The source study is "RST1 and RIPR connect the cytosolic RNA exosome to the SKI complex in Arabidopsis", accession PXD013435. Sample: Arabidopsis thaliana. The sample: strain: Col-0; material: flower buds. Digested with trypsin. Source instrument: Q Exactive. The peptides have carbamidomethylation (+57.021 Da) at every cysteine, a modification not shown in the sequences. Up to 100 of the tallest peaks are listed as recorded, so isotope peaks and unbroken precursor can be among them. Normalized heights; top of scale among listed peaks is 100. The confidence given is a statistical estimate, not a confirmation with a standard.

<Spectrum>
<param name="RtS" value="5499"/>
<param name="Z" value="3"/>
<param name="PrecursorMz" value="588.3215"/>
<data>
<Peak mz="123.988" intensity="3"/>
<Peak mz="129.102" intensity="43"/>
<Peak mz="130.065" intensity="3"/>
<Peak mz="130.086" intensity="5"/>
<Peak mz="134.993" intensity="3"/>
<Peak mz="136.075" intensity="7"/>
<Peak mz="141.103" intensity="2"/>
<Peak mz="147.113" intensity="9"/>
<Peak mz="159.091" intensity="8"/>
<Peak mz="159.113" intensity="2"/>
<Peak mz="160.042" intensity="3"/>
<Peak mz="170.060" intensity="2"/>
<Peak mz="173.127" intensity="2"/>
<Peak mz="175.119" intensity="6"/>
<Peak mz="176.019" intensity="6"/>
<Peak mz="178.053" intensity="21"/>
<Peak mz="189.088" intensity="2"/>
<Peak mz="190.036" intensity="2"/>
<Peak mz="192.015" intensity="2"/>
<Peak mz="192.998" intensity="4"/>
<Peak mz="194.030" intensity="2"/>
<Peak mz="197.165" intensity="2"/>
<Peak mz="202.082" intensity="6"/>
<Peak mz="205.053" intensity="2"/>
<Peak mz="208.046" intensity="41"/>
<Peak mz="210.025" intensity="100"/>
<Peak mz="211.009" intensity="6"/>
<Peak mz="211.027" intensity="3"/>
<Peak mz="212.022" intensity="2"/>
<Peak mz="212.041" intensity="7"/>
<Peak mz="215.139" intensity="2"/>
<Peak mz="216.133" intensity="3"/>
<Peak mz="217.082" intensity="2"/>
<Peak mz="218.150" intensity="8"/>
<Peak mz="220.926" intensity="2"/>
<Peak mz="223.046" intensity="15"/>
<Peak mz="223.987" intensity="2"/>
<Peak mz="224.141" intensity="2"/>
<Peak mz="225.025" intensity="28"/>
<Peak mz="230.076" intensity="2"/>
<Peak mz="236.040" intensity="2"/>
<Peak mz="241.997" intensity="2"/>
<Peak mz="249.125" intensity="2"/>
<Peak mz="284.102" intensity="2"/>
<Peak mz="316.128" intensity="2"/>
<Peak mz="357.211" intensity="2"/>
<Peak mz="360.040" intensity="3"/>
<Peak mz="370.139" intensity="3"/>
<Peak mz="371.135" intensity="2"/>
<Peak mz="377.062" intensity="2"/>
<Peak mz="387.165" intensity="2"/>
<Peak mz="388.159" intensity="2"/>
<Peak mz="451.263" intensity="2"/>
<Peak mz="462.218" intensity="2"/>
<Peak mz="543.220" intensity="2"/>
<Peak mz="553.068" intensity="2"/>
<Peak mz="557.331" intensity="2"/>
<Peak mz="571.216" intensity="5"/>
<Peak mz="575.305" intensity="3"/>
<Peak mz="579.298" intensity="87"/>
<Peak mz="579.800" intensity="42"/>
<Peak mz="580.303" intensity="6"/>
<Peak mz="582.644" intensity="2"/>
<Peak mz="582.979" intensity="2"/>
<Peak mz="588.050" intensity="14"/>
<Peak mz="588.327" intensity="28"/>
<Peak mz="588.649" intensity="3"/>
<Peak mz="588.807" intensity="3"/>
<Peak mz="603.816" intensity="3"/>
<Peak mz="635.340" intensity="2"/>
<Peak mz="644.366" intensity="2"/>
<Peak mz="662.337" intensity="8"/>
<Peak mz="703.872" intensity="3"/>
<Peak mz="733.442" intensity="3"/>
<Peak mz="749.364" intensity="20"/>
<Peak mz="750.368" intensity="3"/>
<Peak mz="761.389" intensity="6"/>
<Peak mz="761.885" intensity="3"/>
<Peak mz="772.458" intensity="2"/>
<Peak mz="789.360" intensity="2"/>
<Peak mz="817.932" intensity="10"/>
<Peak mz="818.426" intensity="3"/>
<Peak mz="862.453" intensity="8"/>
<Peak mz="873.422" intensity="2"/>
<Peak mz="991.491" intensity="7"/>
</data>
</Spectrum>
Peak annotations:
- 147.113: y1
- 218.150: y2
- 462.218: y4
- 575.305: y5
- 662.337: y6
- 749.364: y7
- 862.453: y8
- 991.491: y9
- 603.816: y11^2
- 703.872: y13^2
- 761.389: y14^2
- 817.932: y15^2
- 357.211: b3
- 557.331: b5
- 644.366: b6
- 772.458: b7
- 129.102: y1-H2O
- 130.086: y1-NH3
- 582.644: prec-NH3^3
- 582.979: prec-NH3^3 13C
- 750.368: y7 13C
- 761.885: y14^2 13C
Proposed peptide: KLDTVSKELSSLDEAK
Match probability: 99%
Could also be: none close
Modifications: none | Elemental formula: C75H131N19O29 | Precursor mass error: +3.8 ppm | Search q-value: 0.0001 | Measured neutral mass: 1761.943 Da | Residues whose order the peaks leave open: T4-V5, D13-E14